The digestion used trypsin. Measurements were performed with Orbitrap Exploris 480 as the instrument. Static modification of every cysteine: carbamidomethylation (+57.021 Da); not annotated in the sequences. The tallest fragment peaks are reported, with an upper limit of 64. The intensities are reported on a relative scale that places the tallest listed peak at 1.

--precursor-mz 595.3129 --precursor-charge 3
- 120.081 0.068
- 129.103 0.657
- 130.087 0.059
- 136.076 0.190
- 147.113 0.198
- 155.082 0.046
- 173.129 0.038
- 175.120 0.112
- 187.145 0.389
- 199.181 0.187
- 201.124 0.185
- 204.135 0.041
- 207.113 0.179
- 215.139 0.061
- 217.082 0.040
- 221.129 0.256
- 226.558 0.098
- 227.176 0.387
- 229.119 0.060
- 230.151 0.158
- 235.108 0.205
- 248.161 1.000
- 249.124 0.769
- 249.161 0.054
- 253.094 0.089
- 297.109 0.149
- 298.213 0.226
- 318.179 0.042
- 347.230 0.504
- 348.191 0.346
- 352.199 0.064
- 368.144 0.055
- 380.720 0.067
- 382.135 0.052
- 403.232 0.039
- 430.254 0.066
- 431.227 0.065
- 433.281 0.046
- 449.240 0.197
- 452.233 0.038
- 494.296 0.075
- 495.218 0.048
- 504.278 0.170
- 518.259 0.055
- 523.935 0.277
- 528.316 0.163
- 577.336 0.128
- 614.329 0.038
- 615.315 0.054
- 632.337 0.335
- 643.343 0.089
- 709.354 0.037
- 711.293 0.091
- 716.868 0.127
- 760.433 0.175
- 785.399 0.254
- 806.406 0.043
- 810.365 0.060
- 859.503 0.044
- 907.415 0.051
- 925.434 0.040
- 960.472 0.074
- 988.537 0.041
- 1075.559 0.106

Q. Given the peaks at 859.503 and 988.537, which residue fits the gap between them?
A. They sit 129.034 apart, and that matches glutamate (E) (residue mass 129.043).

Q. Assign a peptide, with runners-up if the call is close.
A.
* TIHDELSEVKQTVER: very high

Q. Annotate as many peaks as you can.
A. 175.120: y1 | 187.145: a2 | 215.139: b2 | 352.199: b3 | 380.720: y6++ | 382.135: internal HDE | 403.232: y3 | 430.254: y7++ | 495.218: internal IHDE | 504.278: y4 | 523.935: y13+++ | 614.329: y5-H2O | 615.315: y5-NH3 | 632.337: y5 | 709.354: b6 | 716.868: y12++ | 760.433: y6 | 785.399: y13++ | 859.503: y7 | 907.415: b8-H2O | 925.434: b8 | 988.537: y8
Probably mixed in: IDGPYDPINGK/2 at m/z 594.80, with 147.113: y1 | 204.135: y2 | 229.119: b2 | 318.179: y3 | 528.316: y5 | 643.343: y6 | 806.406: y7